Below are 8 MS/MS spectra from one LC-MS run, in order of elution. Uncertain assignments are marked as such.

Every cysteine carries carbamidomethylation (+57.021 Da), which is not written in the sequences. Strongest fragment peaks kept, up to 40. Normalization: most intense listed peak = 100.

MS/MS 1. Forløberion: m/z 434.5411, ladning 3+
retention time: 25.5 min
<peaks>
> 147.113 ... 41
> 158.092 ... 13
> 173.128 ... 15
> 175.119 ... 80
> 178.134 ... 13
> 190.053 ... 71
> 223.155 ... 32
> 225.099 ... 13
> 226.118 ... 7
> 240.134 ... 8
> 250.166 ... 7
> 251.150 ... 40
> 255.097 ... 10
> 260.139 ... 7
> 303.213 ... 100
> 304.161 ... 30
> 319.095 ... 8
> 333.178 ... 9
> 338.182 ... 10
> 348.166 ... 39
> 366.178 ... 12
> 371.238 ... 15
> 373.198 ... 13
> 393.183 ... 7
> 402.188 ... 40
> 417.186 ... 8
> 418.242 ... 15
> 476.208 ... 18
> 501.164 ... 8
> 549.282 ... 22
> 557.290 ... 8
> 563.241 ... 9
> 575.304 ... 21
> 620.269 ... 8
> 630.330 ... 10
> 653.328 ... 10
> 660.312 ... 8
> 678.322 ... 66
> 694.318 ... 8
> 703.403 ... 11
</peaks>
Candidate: ISHLSGSGSGDER - firm, 98%
Peak annotations:
158.092  y1-NH3
173.128  a2
175.119  y1
304.161  y2
338.182  b3
476.208  y4
563.241  y5
620.269  y6

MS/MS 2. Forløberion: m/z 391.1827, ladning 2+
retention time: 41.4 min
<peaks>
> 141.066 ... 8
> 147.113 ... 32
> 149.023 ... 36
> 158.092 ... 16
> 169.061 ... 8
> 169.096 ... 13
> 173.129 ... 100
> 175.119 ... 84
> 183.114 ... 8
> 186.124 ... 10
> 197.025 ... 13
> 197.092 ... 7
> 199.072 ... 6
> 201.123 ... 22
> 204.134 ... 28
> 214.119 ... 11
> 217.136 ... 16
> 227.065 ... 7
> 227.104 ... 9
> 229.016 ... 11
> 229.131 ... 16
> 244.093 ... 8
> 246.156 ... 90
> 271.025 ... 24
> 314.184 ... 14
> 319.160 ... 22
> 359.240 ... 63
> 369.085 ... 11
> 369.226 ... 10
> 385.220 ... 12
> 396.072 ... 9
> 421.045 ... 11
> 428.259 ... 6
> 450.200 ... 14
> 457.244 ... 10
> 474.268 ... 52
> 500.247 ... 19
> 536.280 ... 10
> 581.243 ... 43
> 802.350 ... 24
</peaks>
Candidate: SIMMDGK - firm, 99%
Peak annotations:
147.113  y1
173.129  a2
183.114  b2-H2O
186.124  y2-H2O
201.123  b2
204.134  y2
319.160  y3
450.200  y4
581.243  y5

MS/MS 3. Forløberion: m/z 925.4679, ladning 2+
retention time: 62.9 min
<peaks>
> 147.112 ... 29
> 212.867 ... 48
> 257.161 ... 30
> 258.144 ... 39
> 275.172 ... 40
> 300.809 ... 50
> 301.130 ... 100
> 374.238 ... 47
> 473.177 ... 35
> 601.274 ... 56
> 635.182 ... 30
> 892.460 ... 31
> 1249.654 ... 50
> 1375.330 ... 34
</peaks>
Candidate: HYGDKPVGM[Oxidation]GGTFLVQK - good, 90%
Peak annotations:
147.112  y1
257.161  y2-H2O
258.144  y2-NH3
275.172  y2
301.130  b2
374.238  y3
473.177  b4
601.274  b5
1249.654  y12

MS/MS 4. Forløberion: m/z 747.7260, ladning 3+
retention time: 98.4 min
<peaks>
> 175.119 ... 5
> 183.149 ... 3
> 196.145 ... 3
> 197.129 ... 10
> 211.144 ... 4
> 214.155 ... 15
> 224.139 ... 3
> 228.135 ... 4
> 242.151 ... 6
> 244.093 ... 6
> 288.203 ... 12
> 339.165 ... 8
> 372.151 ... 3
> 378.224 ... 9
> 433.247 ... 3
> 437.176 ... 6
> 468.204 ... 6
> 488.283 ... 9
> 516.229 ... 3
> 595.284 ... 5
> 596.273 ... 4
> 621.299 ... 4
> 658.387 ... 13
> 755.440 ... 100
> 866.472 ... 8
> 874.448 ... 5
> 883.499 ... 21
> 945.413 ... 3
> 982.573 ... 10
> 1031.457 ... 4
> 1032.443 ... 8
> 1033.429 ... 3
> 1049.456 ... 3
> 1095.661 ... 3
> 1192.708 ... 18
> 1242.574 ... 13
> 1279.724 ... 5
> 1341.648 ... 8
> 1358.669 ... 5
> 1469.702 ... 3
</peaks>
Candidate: QLNEQPDHSPLVQPGLAELR - firm, 99%
Peak annotations:
175.119  y1
183.149  internal PL-CO
211.144  internal PL
214.155  a2
224.139  b2-H2O
228.135  internal LN
242.151  b2
244.093  internal NE
288.203  y2
339.165  b3-NH3
372.151  internal NEQ
378.224  y7^2+
433.247  y8-H2O^2+
437.176  internal PDHS
468.204  b4-NH3
488.283  y4
516.229  b9-H2O^2+
595.284  b5-H2O
596.273  b5-NH3
621.299  b11-H2O^2+
658.387  y6
755.440  y7
866.472  y8-NH3
883.499  y8
945.413  b8-NH3
982.573  y9
1031.457  b9-H2O
1032.443  b9-NH3
1049.456  b9
1095.661  y10
1192.708  y11
1242.574  b11-NH3
1279.724  y12
1341.648  b12-NH3
1358.669  b12
1469.702  b13-NH3

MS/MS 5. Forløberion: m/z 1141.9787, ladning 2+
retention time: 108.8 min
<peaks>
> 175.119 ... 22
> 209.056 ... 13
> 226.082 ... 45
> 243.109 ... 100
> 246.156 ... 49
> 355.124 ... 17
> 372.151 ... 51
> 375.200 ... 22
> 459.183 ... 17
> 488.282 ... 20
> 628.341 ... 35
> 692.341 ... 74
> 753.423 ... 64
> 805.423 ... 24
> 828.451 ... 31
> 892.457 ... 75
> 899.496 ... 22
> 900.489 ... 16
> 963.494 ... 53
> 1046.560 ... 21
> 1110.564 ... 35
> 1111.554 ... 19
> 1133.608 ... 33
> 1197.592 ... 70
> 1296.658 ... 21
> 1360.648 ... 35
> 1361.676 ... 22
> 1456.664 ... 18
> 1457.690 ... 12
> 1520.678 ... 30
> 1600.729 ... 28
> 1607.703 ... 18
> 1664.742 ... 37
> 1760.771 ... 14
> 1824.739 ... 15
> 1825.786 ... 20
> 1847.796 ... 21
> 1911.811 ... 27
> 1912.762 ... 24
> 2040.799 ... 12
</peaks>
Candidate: NQESCGSCYSFASLGM[Oxidation]LEAR - firm, 99%
Peak annotations:
175.119  y1
226.082  b2-NH3
243.109  b2
246.156  y2
355.124  b3-NH3
372.151  b3
375.200  y3
459.183  b4
488.282  y4
628.341  y6-CH4SO
692.341  y6
805.423  y7
892.457  y8
899.496  y9-CH4SO
963.494  y9
1046.560  y10-CH4SO
1110.564  y10
1197.592  y11
1296.658  y12-CH4SO
1360.648  y12
1520.678  y13
1607.703  y14
1664.742  y15
1760.771  y16-CH4SO
1847.796  y17-CH4SO
1911.811  y17

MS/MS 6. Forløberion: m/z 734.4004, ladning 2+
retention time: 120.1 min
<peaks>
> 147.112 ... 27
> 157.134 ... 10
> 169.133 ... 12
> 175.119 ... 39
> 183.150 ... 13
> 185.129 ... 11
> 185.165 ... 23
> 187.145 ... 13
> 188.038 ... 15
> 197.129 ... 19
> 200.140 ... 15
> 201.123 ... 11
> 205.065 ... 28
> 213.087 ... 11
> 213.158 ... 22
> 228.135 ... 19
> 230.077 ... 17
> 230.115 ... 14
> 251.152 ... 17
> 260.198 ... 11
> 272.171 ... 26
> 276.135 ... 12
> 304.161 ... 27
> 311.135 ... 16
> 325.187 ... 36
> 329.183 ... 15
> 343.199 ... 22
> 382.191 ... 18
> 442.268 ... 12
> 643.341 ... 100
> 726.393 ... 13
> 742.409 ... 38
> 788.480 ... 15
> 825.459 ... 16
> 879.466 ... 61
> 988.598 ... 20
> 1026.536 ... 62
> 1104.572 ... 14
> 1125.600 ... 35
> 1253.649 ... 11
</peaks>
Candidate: GM[Oxidation]FQSLSSLQILK - fair, 80%
Peak annotations:
147.112  y1
205.065  b2
260.198  y2
788.480  y7
988.598  y9

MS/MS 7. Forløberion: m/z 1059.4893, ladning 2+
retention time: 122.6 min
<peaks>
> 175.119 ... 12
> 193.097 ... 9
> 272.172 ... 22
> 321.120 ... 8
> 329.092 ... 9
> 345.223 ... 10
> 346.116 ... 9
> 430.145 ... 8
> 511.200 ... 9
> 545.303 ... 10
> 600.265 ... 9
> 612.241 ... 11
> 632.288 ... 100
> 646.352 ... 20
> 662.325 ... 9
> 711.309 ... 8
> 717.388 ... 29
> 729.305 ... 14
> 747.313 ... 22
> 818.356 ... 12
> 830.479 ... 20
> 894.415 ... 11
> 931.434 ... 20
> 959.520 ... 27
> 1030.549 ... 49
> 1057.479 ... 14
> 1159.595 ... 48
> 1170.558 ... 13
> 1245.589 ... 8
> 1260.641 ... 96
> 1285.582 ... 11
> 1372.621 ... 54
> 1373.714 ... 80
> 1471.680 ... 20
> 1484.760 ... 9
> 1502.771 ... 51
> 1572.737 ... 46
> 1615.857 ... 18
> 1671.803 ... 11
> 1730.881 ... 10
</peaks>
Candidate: QGCTVTVSDLYTMNFEPR - firm, 99%
Peak annotations:
175.119  y1
272.172  y2
329.092  b3-NH3
346.116  b3
430.145  b4-NH3
662.325  y5
894.415  y7
1057.479  y8
1170.558  y9
1285.582  y10
1372.621  y11
1471.680  y12
1572.737  y13
1671.803  y14
Likely co-fragmented peptide: GYFDEEMNSILADPGDDTK/2 at m/z 1058.95, with y6 632.288, y7 747.313, y8 818.356, y9 931.434, y12 1245.589

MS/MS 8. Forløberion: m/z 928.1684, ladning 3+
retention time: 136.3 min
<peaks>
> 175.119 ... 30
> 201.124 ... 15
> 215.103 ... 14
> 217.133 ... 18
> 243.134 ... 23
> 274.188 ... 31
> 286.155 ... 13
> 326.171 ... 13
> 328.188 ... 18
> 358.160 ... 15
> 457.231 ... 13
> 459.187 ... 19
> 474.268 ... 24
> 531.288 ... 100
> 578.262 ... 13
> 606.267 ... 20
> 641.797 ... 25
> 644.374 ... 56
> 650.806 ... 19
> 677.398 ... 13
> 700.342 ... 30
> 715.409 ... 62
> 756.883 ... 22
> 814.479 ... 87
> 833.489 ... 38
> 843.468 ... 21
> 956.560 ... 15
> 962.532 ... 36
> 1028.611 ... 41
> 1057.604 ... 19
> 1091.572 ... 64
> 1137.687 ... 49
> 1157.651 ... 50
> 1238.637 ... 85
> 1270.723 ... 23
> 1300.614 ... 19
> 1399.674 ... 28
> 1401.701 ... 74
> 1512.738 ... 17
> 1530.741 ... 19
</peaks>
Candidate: IAGCLHM[Oxidation]TVETAVLIETLVALGAEVR - good, 90%
Peak annotations:
175.119  y1
201.124  internal TV
243.134  internal IE
274.188  y2
474.268  y4
531.288  y5
641.797  b12-H2O^2+
644.374  y6
650.806  b12^2+
700.342  b13^2+
715.409  y7
756.883  b14^2+
814.479  y8
1028.611  y10
1157.651  y11
1300.614  b12
1399.674  b13

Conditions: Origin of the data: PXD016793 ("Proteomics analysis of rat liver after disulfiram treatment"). The sample comes from Rattus norvegicus. For digestion, trypsin was used. Fragmentation: HCD; instrument: Q Exactive.